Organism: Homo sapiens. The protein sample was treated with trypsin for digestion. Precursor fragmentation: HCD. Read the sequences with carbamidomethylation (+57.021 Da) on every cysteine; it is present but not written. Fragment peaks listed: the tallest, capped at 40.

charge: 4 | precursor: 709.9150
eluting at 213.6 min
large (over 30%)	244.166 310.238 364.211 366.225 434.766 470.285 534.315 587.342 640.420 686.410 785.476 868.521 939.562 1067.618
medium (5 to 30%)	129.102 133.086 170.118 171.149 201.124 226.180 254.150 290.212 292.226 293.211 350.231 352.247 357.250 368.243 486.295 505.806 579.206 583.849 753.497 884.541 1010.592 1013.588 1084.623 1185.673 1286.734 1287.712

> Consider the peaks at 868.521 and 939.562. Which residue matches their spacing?
The difference is 71.041, which corresponds to alanine (A), residue mass 71.037.

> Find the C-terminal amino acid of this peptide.
Lysine (K).

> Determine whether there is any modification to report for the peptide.
No, none to report.

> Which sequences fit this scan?
VVRTALLDAAGVASLLTTAEVVVTEIPK
Confidence: 99%

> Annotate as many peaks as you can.
- y2+, 244.166
- b11+, 1067.618
- y7+, 785.476
- y6+, 686.410
- b8+, 868.521
- b8++, 434.766
- b9++, 470.285
- y5+, 587.342
- b9+, 939.562
- b6+, 640.420
- b11++, 534.315
- y9+, 1013.588
- y12+, 1286.734
- y8+, 884.541
- a2+, 171.149
- b7+, 753.497
- y3+, 357.250
- y11+, 1185.673
- b7-H2O++, 368.243
- b10++, 505.806
- y10+, 1084.623
- y4+, 486.295
- y1-H2O+, 129.102
- b12++, 583.849
- b10+, 1010.592
- int SL, 201.124

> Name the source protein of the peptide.
60 kDa heat shock protein, mitochondrial (HSPD1, P10809), residues 524 to 551.

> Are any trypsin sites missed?
The peptide has 1, after R3.